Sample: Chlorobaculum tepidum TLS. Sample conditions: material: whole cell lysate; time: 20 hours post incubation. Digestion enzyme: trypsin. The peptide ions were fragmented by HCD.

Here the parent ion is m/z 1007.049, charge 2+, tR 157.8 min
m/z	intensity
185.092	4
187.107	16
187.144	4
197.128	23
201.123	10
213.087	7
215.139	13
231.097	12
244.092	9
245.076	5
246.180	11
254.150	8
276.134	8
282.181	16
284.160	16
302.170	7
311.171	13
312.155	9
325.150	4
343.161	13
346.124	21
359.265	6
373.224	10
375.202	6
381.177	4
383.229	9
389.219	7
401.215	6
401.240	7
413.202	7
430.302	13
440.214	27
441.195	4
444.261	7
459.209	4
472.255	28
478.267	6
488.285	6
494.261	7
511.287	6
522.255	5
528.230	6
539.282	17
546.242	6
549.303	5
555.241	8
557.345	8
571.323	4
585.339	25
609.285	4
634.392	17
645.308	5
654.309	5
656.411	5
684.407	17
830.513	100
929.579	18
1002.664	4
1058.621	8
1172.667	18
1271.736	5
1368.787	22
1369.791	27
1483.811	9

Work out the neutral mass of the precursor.
In daltons, 2012.083, from (m/z − 1.00728) × 2.

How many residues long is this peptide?
The peptide is 19 residues long.

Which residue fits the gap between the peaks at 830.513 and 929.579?
The two peaks differ by 99.066; this matches valine (V), residue mass 99.068.

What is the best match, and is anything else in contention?
1) VSLTEDPVNEVPVGFAIVK (confidence 99%)

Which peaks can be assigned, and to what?
y2+ = 246.180, y3+ = 359.265, y4+ = 430.302, y6+ = 634.392, y8+ = 830.513, y9+ = 929.579, y10+ = 1058.621, y11+ = 1172.667, y12+ = 1271.736, y13+ = 1368.787, y14+ = 1483.811, b2+ = 187.107, b4+ = 401.240, b6+ = 645.308, b3-H2O+ = 282.181, b4-H2O+ = 383.229, internal PVG = 254.150, internal GFA = 276.134, internal SLT-H2O = 284.160, internal SLT = 302.170, internal PVN = 311.171, internal DPV = 312.155, internal VNE-H2O = 325.150, internal VNE = 343.161, internal TED = 346.124, internal VGFA = 375.202, internal GFAI = 389.219, internal PVGF = 401.215, internal PVNE = 440.214, internal EDPV = 441.195, internal LTED = 459.209, internal PVGFA = 472.255, internal PVNEV = 539.282, internal PVGFAI = 585.339, y13+ iso1 = 1369.791

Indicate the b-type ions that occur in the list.
b2, b4 and b6.

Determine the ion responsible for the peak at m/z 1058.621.
m/z 1058.621 = y10+; the last 10 residues (EVPVGFAIVK), charge 1+.

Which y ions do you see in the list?
y2, y3, y4, y6, y8, y9, y10, y11, y12, y13 and y14.

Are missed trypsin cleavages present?
No missed sites.